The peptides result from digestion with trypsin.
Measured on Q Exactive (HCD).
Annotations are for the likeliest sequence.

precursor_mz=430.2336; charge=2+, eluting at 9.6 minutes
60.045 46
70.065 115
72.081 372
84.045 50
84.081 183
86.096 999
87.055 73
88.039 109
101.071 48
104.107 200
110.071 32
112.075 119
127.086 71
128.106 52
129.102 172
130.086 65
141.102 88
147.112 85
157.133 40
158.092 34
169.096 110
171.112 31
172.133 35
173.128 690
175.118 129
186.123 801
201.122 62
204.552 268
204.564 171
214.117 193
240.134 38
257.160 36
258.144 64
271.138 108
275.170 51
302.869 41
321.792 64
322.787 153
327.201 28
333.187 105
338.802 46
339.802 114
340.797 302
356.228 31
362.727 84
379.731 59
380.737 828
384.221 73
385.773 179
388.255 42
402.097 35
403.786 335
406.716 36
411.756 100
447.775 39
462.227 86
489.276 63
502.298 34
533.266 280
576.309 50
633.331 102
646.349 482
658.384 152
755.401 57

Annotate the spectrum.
[(175.12, "y1"), (333.19, "y3"), (462.23, "y4"), (533.27, "y5"), (646.35, "y6"), (214.12, "b2"), (327.20, "b3"), (158.09, "y1-NH3"), (87.06, "a1"), (186.12, "a2"), (60.05, "immonium S"), (72.08, "immonium V"), (84.05, "immonium E-H2O"), (86.10, "immonium L/I")]

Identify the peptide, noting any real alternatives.
NVLAESAR (very strong, 98%)

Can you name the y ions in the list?
y1, y3, y4, y5 and y6.